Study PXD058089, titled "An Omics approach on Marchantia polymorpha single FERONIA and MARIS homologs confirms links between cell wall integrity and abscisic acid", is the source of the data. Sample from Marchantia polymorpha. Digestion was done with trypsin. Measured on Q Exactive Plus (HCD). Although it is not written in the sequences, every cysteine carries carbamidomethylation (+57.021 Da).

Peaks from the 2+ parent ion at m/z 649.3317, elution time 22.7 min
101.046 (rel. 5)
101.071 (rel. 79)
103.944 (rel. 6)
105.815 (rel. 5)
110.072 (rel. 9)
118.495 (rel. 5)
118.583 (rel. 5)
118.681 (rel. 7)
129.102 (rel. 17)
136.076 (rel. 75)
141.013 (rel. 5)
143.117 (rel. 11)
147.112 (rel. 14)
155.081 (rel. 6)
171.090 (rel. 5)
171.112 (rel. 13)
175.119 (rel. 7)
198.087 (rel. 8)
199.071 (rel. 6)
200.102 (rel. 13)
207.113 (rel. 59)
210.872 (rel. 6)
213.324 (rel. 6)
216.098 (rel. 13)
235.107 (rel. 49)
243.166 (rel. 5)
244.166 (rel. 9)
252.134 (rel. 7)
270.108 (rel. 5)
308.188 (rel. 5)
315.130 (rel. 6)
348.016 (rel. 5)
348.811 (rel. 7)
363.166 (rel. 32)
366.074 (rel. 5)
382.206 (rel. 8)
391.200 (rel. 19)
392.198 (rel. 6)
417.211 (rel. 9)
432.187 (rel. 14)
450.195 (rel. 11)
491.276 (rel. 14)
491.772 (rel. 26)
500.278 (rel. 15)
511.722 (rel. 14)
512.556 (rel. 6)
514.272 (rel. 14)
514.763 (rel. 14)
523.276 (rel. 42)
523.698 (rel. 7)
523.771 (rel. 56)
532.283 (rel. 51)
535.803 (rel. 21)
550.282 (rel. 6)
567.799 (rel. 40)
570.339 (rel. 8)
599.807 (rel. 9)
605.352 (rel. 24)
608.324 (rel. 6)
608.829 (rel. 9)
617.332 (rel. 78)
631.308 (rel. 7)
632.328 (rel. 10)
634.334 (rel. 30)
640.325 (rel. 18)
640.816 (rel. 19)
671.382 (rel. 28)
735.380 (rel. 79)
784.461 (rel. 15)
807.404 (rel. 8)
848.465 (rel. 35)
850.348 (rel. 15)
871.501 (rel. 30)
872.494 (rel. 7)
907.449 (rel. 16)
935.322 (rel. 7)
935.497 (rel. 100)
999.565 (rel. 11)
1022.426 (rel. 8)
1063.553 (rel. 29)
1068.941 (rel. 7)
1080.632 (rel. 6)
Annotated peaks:
147.112 → y1 +K
391.200 → y3 +PM[Oxidation]
634.334 → y5 +SR
735.380 → y6 +T
848.465 → y7 +L
935.497 → y8 +S
1063.553 → y9 +Q
532.283 → y9++
567.799 → y10++ +A
235.107 → b2 +YA
363.166 → b3 +Q
450.195 → b4 +S
129.102 → y1-H2O
671.382 → y6-CH4SO
784.461 → y7-CH4SO
871.501 → y8-CH4SO
500.278 → y9-CH4SO++
523.276 → y9-H2O++
523.771 → y9-NH3++
535.803 → y10-CH4SO++
432.187 → b4-H2O
207.113 → a2
617.332 → precursor-CH4SO++
640.325 → precursor-H2O++
640.816 → precursor-NH3++
198.087 → QS-H2O internal
200.102 → AQ internal
216.098 → QS internal
101.071 → imm(Q)
136.076 → imm(Y)
What it could be:
1) YAQSLTSRPM[Oxidation]K: 99%
Elemental formula: C55H92N16O18S; Mass error: -0.6 ppm; Cleavages seen: 8 of 10